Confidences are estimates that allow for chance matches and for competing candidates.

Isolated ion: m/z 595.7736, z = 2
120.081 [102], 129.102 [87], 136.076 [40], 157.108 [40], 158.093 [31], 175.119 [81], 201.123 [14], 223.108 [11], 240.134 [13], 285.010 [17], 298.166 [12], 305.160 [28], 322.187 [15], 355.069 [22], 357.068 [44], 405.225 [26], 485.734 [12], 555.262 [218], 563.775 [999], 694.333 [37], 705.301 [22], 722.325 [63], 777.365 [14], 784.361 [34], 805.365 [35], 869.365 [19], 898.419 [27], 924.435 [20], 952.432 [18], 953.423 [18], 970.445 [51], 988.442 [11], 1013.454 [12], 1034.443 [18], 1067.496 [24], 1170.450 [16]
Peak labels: imm(F) at 120.081 | imm(Y) at 136.076 | y1-H2O at 157.108 | y1-NH3 at 158.093 | y1 at 175.119 | y2-NH3 at 305.160 | y2 at 322.187 | y3-CH4SO at 405.225 | p-CH4SO 2+ at 563.775 | a5 at 694.333 | b5-NH3 at 705.301 | b5 at 722.325 | y6-CH4SO at 784.361 | b6-CH4SO at 805.365 | b6 at 869.365 | b7-CH4SO at 952.432 | y7-CH4SO at 970.445 | y7 at 1034.443
Potential peptides:
  RWSYEM(+15.99)FR: 99%
Chemical formula: C54H75N15O14S | Precursor error: -1.0 ppm | Precursor neutral mass: 1189.533 Da

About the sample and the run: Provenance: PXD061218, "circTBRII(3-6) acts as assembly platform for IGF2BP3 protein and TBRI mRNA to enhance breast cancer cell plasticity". The sample under study is from Homo sapiens. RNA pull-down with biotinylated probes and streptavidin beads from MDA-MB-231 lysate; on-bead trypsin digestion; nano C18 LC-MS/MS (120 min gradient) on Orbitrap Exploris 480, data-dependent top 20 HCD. The sample: strain: MDA-MB-231; material: cell lysate; extract: RNA pull-down with biotinylated antisense probe, on-bead tryptic digest. Protease for the digest: trypsin. The spectra come from Orbitrap Exploris 480, and fragmentation was by HCD.